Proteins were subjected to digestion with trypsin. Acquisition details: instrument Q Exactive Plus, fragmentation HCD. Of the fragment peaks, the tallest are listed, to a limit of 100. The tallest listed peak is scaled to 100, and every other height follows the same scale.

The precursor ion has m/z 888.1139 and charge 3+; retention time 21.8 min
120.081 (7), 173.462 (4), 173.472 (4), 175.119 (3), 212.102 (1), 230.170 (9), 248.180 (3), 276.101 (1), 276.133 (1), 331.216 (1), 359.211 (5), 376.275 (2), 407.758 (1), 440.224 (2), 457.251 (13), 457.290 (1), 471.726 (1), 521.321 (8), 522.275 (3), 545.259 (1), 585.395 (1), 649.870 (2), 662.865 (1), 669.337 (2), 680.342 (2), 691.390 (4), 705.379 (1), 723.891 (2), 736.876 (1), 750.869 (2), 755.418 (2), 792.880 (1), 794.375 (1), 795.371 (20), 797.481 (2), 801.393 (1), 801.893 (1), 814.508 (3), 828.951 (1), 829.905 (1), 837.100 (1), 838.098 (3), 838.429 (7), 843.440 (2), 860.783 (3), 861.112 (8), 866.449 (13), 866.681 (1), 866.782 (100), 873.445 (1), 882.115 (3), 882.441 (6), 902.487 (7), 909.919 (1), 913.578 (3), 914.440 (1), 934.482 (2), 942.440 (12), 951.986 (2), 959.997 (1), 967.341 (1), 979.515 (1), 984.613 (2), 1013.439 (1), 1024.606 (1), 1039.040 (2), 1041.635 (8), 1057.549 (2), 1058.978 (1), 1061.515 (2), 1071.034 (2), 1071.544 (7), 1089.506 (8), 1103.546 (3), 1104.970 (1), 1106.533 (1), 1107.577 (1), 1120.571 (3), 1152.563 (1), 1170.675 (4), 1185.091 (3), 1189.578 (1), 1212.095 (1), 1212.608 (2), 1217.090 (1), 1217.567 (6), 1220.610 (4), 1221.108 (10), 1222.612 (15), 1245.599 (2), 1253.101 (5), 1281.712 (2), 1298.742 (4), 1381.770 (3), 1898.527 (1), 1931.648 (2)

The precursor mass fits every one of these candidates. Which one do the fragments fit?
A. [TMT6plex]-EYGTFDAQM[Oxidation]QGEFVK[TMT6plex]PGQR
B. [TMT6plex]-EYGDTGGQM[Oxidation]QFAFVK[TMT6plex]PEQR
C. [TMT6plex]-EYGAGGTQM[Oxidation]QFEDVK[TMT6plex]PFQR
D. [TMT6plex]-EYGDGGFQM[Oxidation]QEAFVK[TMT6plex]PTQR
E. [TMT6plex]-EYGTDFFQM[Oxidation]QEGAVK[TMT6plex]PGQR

Best fit: E
b and y ions that find a matching peak: 13 for A, 7 for B, 5 for C, 5 for D and 23 for E.

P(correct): 99%
What each peak is:
120.081: immonium F
175.119: y_1
230.170: tag ion
331.216: a_1
359.211: b_1
407.758: y_5^2
440.224: y_4-NH3
457.251: y_4
457.290: y_6^2
521.321: y_8^2
522.275: b_2
585.395: internal GAVK[TMT6plex]
649.870: y_10^2
680.342: b_4
795.371: b_5
797.481: y_5-NH3
814.508: y_5
866.782: parent-CH4SO^3
882.115: parent-H2O^3
882.441: parent-NH3^3
902.487: y_14-CH4SO^2
913.578: y_6
914.440: a_6
934.482: y_14^2
942.440: b_6
984.613: y_7
1024.606: y_8-NH3
1039.040: y_17-CH4SO^2
1041.635: y_8
1061.515: a_7
1071.034: y_17^2
1089.506: b_7
1103.546: b_15^2
1120.571: y_18-CH4SO^2
1152.563: y_18^2
1170.675: y_9
1189.578: a_8
1217.567: b_8
1281.712: y_10-NH3
1298.742: y_10
1381.770: y_11-CH4SO